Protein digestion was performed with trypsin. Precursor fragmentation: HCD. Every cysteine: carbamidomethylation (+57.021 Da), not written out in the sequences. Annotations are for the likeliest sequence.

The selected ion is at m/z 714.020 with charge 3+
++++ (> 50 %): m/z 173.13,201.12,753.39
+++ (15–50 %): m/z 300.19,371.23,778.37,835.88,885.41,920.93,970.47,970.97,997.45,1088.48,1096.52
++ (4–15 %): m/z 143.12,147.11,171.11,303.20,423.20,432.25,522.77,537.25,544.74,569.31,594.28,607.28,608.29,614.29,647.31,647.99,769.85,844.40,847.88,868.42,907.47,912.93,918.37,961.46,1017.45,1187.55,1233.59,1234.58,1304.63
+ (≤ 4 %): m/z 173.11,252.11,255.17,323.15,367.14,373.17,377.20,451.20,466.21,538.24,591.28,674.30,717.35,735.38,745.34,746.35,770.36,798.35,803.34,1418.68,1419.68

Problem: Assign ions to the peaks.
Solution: 147.11 = y1, 303.20 = y3, 432.25 = y4, 569.31 = y5, 753.39 = y7, 377.20 = y7 2+, 868.42 = y8, 997.45 = y9, 1096.52 = y10, 1233.59 = y11, 1304.63 = y12, 1418.68 = y13, 778.37 = y14 2+, 835.88 = y15 2+, 885.41 = y16 2+, 920.93 = y17 2+, 614.29 = y17 3+, 970.47 = y18 2+, 647.31 = y18 3+, 201.12 = b2, 300.19 = b3, 371.23 = b4, 907.47 = b9, 522.77 = b10 2+, 735.38 = y7-H2O, 608.29 = y11-H2O 2+, 769.85 = y14-NH3 2+, 961.46 = y18-H2O 2+, 173.13 = a2, 143.12 = int. VA-CO, 171.11 = int. VA, 252.11 = int. HN, 323.15 = int. HNA, 367.14 = int. DHN, 451.20 = int. PSHE, 607.28 = int. PSHEGV, 970.97 = y18 2+ 13C, 1419.68 = y13 13C

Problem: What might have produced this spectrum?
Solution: SLVAVDHNAHVEDPSHEGVK 99%